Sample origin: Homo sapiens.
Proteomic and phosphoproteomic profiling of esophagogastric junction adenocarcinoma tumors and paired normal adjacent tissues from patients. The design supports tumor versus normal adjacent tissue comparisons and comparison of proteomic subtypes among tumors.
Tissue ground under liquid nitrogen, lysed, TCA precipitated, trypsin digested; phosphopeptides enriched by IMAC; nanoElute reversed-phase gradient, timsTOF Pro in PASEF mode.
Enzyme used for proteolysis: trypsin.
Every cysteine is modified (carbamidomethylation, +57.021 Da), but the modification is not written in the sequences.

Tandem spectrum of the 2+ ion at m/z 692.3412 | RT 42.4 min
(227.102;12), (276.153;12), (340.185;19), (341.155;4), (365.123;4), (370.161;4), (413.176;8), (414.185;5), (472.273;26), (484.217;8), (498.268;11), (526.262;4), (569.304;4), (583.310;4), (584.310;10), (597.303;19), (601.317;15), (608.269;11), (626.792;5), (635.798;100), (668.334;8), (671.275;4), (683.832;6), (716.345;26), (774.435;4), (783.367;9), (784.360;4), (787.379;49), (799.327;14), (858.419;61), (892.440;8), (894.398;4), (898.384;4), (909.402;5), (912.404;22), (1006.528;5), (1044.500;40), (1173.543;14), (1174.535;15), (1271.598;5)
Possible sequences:
  LPEWAADEPVEK: secure
Chemical formula: C63H94N14O21
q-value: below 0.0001
Stretches of unproven order: P9-V10, E11-K12
Assignments:
276.153	y2
472.273	y4
601.317	y5
716.345	y6
787.379	y7
858.419	y8
1044.500	y9
1173.543	y10
635.798	y11^2
340.185	b3
526.262	b4
597.303	b5
668.334	b6
783.367	b7
912.404	b8
583.310	y5-H2O
626.792	y11-H2O^2
894.398	b8-H2O
498.268	a4
569.304	a5
683.832	precursor-NH3^2
227.102	int. PE
484.217	int. PEWA